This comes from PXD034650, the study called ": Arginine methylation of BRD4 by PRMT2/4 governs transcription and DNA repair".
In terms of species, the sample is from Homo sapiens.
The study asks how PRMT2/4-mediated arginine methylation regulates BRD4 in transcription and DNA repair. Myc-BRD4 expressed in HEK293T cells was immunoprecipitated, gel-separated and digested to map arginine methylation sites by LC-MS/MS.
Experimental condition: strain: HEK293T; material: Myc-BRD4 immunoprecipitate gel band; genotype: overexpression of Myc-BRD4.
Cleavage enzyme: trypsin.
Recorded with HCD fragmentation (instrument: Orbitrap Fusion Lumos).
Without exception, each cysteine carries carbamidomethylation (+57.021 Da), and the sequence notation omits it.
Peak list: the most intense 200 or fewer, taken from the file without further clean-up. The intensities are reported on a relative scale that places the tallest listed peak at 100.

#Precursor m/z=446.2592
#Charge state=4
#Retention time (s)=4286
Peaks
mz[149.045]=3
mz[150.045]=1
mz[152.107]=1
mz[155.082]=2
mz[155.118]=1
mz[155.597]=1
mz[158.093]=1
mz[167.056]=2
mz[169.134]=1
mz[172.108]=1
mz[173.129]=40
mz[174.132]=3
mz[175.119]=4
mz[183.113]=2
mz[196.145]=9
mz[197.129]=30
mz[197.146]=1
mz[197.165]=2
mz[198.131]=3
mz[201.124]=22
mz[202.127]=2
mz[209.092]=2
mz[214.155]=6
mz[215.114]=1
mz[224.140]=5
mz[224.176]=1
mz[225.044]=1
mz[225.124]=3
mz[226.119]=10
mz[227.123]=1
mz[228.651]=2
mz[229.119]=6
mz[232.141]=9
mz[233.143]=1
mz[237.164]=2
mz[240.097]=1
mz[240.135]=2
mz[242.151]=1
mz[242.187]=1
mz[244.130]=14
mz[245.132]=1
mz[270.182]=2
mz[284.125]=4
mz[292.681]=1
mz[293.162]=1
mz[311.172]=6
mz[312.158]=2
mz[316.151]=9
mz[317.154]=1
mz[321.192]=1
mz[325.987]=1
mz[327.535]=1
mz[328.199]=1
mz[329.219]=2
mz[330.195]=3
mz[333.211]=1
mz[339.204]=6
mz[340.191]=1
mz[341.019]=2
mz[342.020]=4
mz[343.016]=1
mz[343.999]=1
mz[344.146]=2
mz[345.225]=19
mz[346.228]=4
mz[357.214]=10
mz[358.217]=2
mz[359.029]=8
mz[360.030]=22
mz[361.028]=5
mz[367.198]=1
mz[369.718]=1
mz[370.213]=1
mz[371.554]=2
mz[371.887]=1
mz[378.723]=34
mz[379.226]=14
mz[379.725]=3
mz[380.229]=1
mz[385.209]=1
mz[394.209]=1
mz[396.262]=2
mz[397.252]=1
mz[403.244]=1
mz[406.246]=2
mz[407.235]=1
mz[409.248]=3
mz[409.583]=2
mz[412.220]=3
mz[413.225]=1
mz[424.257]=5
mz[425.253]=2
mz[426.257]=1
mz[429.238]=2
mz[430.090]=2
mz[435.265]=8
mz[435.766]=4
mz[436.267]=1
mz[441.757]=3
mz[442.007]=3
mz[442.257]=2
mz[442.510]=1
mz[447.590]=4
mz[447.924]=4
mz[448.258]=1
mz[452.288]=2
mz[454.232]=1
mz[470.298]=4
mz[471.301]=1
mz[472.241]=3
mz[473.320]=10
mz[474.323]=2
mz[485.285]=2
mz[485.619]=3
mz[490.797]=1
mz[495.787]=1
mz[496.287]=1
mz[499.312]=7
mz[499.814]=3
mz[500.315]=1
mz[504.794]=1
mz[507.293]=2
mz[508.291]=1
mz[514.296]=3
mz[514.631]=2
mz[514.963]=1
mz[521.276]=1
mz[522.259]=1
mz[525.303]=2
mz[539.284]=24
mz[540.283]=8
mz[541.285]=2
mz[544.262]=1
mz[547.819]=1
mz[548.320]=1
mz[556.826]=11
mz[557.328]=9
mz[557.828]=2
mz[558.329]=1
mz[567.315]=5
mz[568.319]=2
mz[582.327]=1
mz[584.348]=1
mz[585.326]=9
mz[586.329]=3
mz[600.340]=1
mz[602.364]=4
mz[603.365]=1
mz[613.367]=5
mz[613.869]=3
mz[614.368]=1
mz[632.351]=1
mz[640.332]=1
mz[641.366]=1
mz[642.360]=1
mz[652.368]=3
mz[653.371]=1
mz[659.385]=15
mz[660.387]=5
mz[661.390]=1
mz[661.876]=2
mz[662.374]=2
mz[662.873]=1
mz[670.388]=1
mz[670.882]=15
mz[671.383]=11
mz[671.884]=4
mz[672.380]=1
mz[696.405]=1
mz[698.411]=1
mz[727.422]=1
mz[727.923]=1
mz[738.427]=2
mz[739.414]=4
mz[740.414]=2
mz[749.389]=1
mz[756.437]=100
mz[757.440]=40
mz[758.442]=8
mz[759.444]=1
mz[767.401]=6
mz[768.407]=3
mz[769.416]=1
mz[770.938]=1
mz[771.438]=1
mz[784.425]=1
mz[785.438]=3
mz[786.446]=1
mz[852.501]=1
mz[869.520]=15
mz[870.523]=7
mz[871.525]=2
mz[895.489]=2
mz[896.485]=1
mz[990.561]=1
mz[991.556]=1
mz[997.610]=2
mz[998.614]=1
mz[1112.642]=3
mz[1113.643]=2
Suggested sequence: QLSLDIN(+0.98)KLPGEKLGR - almost certain
Bonds covered: 14 of 15
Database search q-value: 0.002
Measured neutral mass: 1781.008 Da
Residues the ladder does not order: Q1-L2
Ions assigned:
internal-PG	155.082
y(1)-NH3+	158.093
internal-LS-CO	173.129
internal-LS-CO isotope	174.132
y(1)+	175.119
internal-LS-H2O	183.113
internal-LS	201.124
internal-LS isotope	202.127
a(2)+	214.155
y(2)-NH3+	215.114
b(2)-H2O+	224.140
b(2)-NH3+	225.124
y(4)-NH3++	228.651
internal-LD	229.119
y(2)+	232.141
y(2)+ isotope	233.143
y(4)++	237.164
b(2)+	242.151
internal-KL	242.187
internal-N(+0.98)K	244.130
internal-N(+0.98)K isotope	245.132
internal-PGE	284.125
y(5)-H2O++	292.681
b(3)-H2O+	311.172
b(3)-NH3+	312.158
internal-SLD	316.151
internal-SLD isotope	317.154
y(6)-H2O++	321.192
y(3)-NH3+	328.199
y(6)++	330.195
y(9)+++	333.211
internal-DIN(+0.98)	344.146
y(3)+	345.225
y(3)+ isotope	346.228
internal-IN(+0.98)K	357.214
internal-IN(+0.98)K isotope	358.217
y(7)-H2O++	369.718
y(7)-NH3++	370.213
y(10)+++	371.554
y(10)+++ isotope	371.887
y(7)++	378.723
y(7)++ isotope	379.226
y(7)++ 2nd isotope	379.725
y(7)++ 3rd isotope	380.229
internal-KLPG	396.262
y(11)+++	409.248
y(11)+++ isotope	409.583
internal-PGEK	412.220
internal-PGEK isotope	413.225
b(4)-H2O+	424.257
internal-LSLD	429.238
y(8)++	435.265
y(8)++ isotope	435.766
y(8)++ 2nd isotope	436.267
prec-H2O++++	441.757
prec-NH3++++	442.007
prec-NH3++++ isotope	442.257
prec-NH3++++ 2nd isotope	442.510
internal-IN(+0.98)KL	470.298
internal-IN(+0.98)KL isotope	471.301
internal-DIN(+0.98)K	472.241
y(4)+	473.320
y(4)+ isotope	474.323
y(13)+++	485.285
y(13)+++ isotope	485.619
y(9)-NH3++	490.797
y(9)++	499.312
y(9)++ isotope	499.814
y(9)++ 2nd isotope	500.315
b(9)-H2O++	504.794
y(14)+++	514.296
y(14)+++ isotope	514.631
y(14)+++ 2nd isotope	514.963
internal-PGEKL	525.303
b(5)-H2O+	539.284
b(5)-H2O+ isotope	540.283
b(5)-H2O+ 2nd isotope	541.285
y(10)-H2O++	547.819
y(10)-H2O++ isotope	548.320
y(10)++	556.826
y(10)++ isotope	557.328
y(10)++ 2nd isotope	557.828
y(10)++ 3rd isotope	558.329
internal-PGEKLG	582.327
y(5)-H2O+	584.348
y(5)+	602.364
y(5)+ isotope	603.365
y(11)++	613.367
y(11)++ isotope	613.869
y(11)++ 2nd isotope	614.368
y(6)-NH3+	642.360
b(6)-H2O+	652.368
b(6)-H2O+ isotope	653.371
y(6)+	659.385
y(6)+ isotope	660.387
y(6)+ 2nd isotope	661.390
y(12)-H2O++	661.876
y(12)-NH3++	662.374
y(12)-NH3++ isotope	662.873
y(12)++	670.882
y(12)++ isotope	671.383
y(12)++ 2nd isotope	671.884
y(12)++ 3rd isotope	672.380
y(13)++	727.422
y(13)++ isotope	727.923
y(7)-H2O+	738.427
y(7)-NH3+	739.414
y(7)-NH3+ isotope	740.414
y(7)+	756.437
y(7)+ isotope	757.440
y(7)+ 2nd isotope	758.442
y(7)+ 3rd isotope	759.444
b(7)-H2O+	767.401
b(7)-H2O+ isotope	768.407
b(7)-H2O+ 2nd isotope	769.416
y(14)++	770.938
y(14)++ isotope	771.438
y(8)-NH3+	852.501
y(8)+	869.520
y(8)+ isotope	870.523
y(8)+ 2nd isotope	871.525
b(8)-H2O+	895.489
b(8)-H2O+ isotope	896.485
y(9)+	997.610
y(9)+ isotope	998.614
y(10)+	1112.642
y(10)+ isotope	1113.643